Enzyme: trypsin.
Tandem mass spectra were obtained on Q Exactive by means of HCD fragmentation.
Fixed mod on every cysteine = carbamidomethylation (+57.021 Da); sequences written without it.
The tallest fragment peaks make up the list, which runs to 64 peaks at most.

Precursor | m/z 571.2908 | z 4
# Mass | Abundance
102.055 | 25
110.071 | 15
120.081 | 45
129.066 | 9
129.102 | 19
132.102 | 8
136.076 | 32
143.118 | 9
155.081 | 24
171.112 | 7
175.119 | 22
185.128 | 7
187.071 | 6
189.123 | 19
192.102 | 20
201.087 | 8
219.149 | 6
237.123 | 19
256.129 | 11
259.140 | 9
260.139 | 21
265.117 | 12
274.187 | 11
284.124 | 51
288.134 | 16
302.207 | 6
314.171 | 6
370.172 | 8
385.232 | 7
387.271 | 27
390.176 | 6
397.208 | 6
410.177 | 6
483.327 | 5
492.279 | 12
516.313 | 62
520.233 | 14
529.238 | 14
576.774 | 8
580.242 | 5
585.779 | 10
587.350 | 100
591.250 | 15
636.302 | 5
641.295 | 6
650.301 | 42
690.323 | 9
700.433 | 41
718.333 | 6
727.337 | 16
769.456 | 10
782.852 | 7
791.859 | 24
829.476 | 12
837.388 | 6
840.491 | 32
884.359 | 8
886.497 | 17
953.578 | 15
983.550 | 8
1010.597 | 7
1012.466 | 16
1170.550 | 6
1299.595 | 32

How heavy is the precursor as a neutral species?
By the relation M = (m/z − 1.00728) × 4, M is 2281.134 Da.

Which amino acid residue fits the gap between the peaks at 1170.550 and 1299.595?
The gap comes to 129.045. The residue that fits is glutamate (E), residue mass 129.043.

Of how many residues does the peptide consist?
21 residues in total.

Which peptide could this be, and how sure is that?
TWKGSDHSASLEPGELAELVR 99%

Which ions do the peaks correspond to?
175.119 is y1, 274.187 is y2, 387.271 is y3, 516.313 is y4, 587.350 is y5, 700.433 is y6, 829.476 is y7, 886.497 is y8, 983.550 is y9, 492.279 is y9++, 288.134 is b2, 529.238 is b10++, 1170.550 is b11, 585.779 is b11++, 1299.595 is b12, 650.301 is b12++, 727.337 is b14++, 791.859 is b15++, 520.233 is b10-H2O++, 576.774 is b11-H2O++, 641.295 is b12-H2O++, 718.333 is b14-H2O++, 782.852 is b15-H2O++, 260.139 is a2, 155.081 is internal PG, 185.128 is internal LA, 187.071 is internal GE, 201.087 is internal AE, 284.124 is internal EPG, 314.171 is internal ELA, 397.208 is internal LEPG, 102.055 is immonium E, 110.071 is immonium H

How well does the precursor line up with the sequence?
The deviation from the calculated m/z of 571.2907 is +0.1 ppm.

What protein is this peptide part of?
N-acetylneuraminate-9-phosphate synthase (NANS, Q9NR45), residues 244 to 264.

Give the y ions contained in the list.
y1, y2, y3, y4, y5, y6, y7, y8 and y9.

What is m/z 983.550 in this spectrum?
The ion observed at m/z 983.550 is y9. It represents the last 9 residues (PGELAELVR), charge 1+.